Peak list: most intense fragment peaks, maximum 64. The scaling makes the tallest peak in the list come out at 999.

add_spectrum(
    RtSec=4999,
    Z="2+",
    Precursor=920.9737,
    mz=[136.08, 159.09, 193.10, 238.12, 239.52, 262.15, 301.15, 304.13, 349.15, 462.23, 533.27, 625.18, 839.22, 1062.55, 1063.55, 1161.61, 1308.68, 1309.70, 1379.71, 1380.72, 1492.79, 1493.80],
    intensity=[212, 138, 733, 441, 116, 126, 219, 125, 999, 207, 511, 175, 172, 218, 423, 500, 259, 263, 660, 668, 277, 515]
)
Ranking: {"[+57.0215]-YQIAFVEGTASLEISR": "low"}
Neutral mass: 1839.933 Da
What each peak is:
262.15: y2
1062.55: y10
1161.61: y11
1308.68: y12
1379.71: y13
1492.79: y14
349.15: b2
462.23: b3
533.27: b4
193.10: a1
136.08: immonium Y
1380.72: y13 M+1

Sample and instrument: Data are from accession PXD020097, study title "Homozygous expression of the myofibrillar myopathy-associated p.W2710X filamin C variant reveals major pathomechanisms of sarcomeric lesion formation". The sample was prepared from Mus musculus. Sample details: material: soleus muscle fiber sarcoplasm, laser-microdissected; extract: tryptic digest. The peptides result from digestion with trypsin. The data come from Q Exactive.